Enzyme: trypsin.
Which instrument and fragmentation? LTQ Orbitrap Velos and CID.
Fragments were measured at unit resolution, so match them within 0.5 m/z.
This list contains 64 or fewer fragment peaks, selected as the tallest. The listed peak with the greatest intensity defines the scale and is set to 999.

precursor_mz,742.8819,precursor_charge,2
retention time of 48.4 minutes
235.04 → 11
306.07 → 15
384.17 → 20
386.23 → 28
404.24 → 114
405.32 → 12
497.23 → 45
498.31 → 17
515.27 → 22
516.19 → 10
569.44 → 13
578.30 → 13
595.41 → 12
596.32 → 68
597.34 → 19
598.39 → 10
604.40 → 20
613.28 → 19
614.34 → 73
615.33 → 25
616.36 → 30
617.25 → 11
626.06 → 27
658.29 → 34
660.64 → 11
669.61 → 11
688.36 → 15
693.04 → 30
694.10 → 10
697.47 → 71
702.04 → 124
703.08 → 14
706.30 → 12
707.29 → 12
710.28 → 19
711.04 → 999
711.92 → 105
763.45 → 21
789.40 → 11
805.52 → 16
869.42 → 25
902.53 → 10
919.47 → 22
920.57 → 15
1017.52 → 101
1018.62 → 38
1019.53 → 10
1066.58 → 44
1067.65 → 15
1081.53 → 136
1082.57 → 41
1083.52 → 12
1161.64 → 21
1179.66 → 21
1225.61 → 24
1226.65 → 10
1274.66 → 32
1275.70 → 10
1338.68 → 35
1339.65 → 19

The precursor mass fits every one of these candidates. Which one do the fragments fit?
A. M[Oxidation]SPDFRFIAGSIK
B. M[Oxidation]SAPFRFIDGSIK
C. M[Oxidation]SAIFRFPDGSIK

Choice C, M[Oxidation]SAIFRFPDGSIK. Matched b and y ions by option: 9 for A, 13 for B and 16 for C.

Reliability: 0.99
Marked peaks:
1081.53: b9
404.24: y4
1066.58: y9
1082.57: b9 M+1
1338.68: b12
616.36: y6
386.23: y4-H2O
626.06: y11++
869.42: b7
1225.61: b11
919.47: y8
1179.66: y10
1161.64: y10-H2O
763.45: y7
1339.65: b12 M+1
920.57: y8 M+1
1067.65: y9 M+1
405.32: y4 M+1
617.25: y6 M+1
1226.65: b11 M+1